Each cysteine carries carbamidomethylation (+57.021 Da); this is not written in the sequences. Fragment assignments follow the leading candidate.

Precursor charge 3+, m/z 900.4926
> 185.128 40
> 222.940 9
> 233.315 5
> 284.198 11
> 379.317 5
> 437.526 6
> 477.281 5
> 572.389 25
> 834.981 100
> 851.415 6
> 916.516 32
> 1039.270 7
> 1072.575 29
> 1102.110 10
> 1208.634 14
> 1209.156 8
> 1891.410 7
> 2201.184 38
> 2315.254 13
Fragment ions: y5 = 572.389, y15 2+ = 834.981, y16 2+ +Y = 916.516, y19 2+ +PNT = 1072.575, y20 +G = 2201.184, y21 +N = 2315.254, y22 2+ +T = 1208.634, b2 +AL = 185.128, b3 +V = 284.198, b9-NH3 = 851.415
Peptide call: ALVTNGPNTYPGANYIIRPDGVKIR
Confidence: high
Mods: none | Chemical formula: C121H195N35O35 | Calculated monoisotopic mass: 2698.4555 Da | Precursor mass error: +0.2 ppm | Intensity explained: 84% | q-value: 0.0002 | Source protein: Multifunctional fusion protein (rpoA, A0A060HJ87) | Position in protein: 419-443 | Precursor neutral mass: 2698.456 Da

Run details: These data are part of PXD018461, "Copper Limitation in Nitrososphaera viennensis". The sample was taken from Nitrososphaera viennensis EN76. The study examines how the soil ammonia-oxidizing archaeon Nitrososphaera viennensis responds to copper limitation induced by the chelator TETA. Transcriptomics compared copper-limited and copper-replete cultures. Proteomics covered only two copper-limited cultures harvested on day 13, with no control proteomes. Experimental condition: strain: EN76; material: cells; treatment: copper limitation (TETA chelator); time: 13 days; extract: TRIzol protein extract. Digested with trypsin. These spectra were measured on Q Exactive Plus. Processing: isotope clusters collapsed and converted to charge 1; other peaks left as measured.